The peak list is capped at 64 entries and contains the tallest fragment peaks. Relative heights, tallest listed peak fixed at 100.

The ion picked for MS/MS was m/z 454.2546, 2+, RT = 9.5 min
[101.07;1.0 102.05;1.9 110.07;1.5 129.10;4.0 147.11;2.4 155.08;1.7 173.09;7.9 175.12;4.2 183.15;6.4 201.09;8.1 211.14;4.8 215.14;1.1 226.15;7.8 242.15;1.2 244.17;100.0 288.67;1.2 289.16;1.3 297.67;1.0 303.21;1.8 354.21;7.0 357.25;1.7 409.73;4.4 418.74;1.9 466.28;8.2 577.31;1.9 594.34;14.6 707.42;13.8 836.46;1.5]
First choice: AEIQYKR
Match probability: 99%
Alternatives: none
Modifications: none; Theoretical neutral mass: 906.4923 Da; Mass error: +2.6 ppm; Intensity explained: 38%; Bond coverage: 6 of 6; Protein: Large ribosomal subunit protein bL34 (rpmH, B2URJ7); Species: Akkermansia muciniphila; Observed mass: 906.495 Da; Termini: one end was not made by the enzyme; Residues the ladder does not order: none
Identified fragments: imm Q 101.07, imm E 102.05, a2 173.09, y1 175.12, b2 201.09, y4-17^2 289.16, y4^2 297.67, y2 303.21, y5^2 354.21, y6-18^2 409.73, y6^2 418.74, y3 466.28, y4-17 577.31, y4 594.34, y5 707.42, y6 836.46

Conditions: The sample comes from Akkermansia muciniphila ATCC BAA-835. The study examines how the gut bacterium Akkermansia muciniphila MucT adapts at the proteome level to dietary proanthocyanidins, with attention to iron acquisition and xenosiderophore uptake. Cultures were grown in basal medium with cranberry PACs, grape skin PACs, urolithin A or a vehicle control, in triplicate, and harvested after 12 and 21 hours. Sample details: strain: MucT (ATCC BAA-835); material: cells; medium: basal medium; treatment: vehicle control; time: 21 h. Protease for the digest: trypsin. Spectra were recorded on Orbitrap Exploris 480 using HCD fragmentation.